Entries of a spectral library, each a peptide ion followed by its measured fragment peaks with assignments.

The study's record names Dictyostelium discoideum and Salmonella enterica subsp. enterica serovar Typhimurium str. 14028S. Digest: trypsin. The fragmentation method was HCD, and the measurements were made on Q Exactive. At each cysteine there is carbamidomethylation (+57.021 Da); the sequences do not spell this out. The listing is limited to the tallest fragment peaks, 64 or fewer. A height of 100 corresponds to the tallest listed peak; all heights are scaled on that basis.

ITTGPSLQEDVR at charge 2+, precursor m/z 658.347
120.08 4
127.09 7 internal-GP-CO
129.10 36
130.09 7
136.08 9
142.12 16
143.12 6
147.11 9
155.08 4 internal-GP
157.10 6 internal-PS-CO
159.08 7 internal-TG
175.12 20 y1+
185.09 14 internal-PS
187.14 48 a2+
197.13 33 b2-H2O+
203.10 5 internal-TT
204.13 6
215.14 33 b2+
224.10 6 internal-GPS-H2O
237.12 6
242.11 11 internal-GPS
254.15 28
274.19 100 y2+
279.06 6
280.16 5
282.14 17
298.17 16 b3-H2O+
321.11 5
325.15 6
337.18 7
338.17 6
350.10 5
355.20 9 b4-H2O+
365.18 25
383.19 9
389.21 9 y3+
436.22 24
438.23 7
454.23 10
459.19 6
472.24 73 y8++
491.75 5 y9-H2O++
500.76 29 y9++
518.25 18 y4+
542.27 21 y10-H2O++
551.28 14 y10++
570.78 4
572.30 21
583.79 18
629.29 5 y5-NH3+
643.34 23
646.31 49 y5+
670.30 9 internal-PSLQED
756.42 16
759.40 20 y6+
760.39 5
827.46 13
846.43 31 y7+
928.51 12
943.48 70 y8+
989.49 5
1000.50 70 y9+
1101.55 69 y10+
1202.60 16 y11+
Conf.: very high

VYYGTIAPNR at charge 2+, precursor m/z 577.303
119.05 3
120.08 3
129.10 4
130.09 1
136.06 1
136.08 100 Y immonium
147.11 2
169.13 1
173.13 3
175.12 8 y1+
178.05 2
187.14 2
197.13 2
200.14 3
201.12 1
210.02 1
212.10 1 internal-PN
221.09 4 internal-YG
228.13 2
235.14 88 a2+
239.09 3
251.10 1
254.15 2
263.14 37 b2+
285.01 1
299.06 3
299.14 11 internal-YY-CO
304.13 4 internal-YGT-H2O
322.14 4 internal-YGT
327.13 3 internal-YY
352.16 1
355.07 10
355.70 5 y7-H2O++
369.19 9 y3-NH3+
381.18 2
384.15 1 internal-YYG
386.21 24 y3+
389.22 3
417.21 1
437.23 6 y8-H2O++
440.22 3 y4-NH3+
457.25 34 y4+
467.19 2
488.24 1
570.33 19 y5+
626.38 2
671.38 15 y6+
710.39 9 y7-H2O+
711.38 3 y7-NH3+
728.40 60 y7+
873.45 12 y8-H2O+
891.46 84 y8+
1054.53 8 y9+
Conf.: very high

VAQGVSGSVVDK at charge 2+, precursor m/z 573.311
101.07 60 Q immonium
110.07 3
129.10 29 y1-H2O+
130.09 12 y1-NH3+
136.07 5
143.12 58 a2+
147.11 28 y1+
171.11 44 b2+
173.13 14
175.12 6
183.08 11
186.09 9 internal-QG
188.14 3
200.10 26 internal-AQ
201.12 6
212.10 7
218.15 3
226.12 6
240.13 12
242.19 3
244.13 7 y2-H2O+
256.16 5
257.12 9 internal-AQG
262.08 3
262.14 32 y2+
268.13 11
285.12 7
285.15 14 internal-QGV
299.17 17 b3+
311.17 6
313.15 7
328.20 9 a4+
331.16 7 internal-VSGS
355.16 7
356.19 21 b4+
361.21 28 y3+
367.19 3
427.27 6
430.23 9
460.28 3 y4+
470.74 3
479.25 87 y10-H2O++
481.20 3
487.25 7
488.26 8 y10++
506.26 6
515.26 6 y11-NH3++
524.28 26 b6-H2O+
547.30 9 y5+
570.79 3
604.33 35 y6+
620.32 6
673.35 6 y7-H2O+
674.33 3 y7-NH3+
676.86 7
691.36 100 y7+
790.43 18 y8+
836.43 5
847.45 99 y9+
950.49 3
958.48 27 y10-NH3+
975.51 11 y10+
1046.54 12 y11+
1047.53 8
Conf.: very high